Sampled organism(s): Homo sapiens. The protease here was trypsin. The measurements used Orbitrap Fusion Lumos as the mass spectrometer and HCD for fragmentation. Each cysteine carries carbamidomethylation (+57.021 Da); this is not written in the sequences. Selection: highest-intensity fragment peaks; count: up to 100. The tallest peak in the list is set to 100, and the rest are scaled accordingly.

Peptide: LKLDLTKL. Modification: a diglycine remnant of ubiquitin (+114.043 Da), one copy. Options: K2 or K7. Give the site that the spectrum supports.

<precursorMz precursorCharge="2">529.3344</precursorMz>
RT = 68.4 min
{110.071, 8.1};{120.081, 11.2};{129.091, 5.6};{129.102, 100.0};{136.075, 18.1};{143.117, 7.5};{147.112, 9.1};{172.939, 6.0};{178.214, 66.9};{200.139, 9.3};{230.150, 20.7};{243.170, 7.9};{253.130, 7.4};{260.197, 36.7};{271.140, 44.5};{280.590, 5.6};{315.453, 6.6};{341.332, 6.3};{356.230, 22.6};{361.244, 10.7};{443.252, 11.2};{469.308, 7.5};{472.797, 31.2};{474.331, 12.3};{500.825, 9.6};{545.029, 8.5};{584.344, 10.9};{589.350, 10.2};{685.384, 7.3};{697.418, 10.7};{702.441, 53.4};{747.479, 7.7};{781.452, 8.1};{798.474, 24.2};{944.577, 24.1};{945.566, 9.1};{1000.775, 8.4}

Checked against y2 at 260.197, b2 at 356.230 and y6 at 702.441: K2 fits, no fit for K7. The modification is assigned to K2: LK[+114.0429]LDLTKL.

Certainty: firm, 99%
Peaks accounted for: 230.150 (internal TK); 243.170 (y2-NH3); 260.197 (y2); 356.230 (b2); 361.244 (y3); 443.252 (internal LDLT); 469.308 (b3); 472.797 (y7 2+); 474.331 (y4); 584.344 (b4); 589.350 (y5); 697.418 (b5); 702.441 (y6); 781.452 (b6-NH3); 798.474 (b6); 944.577 (y7)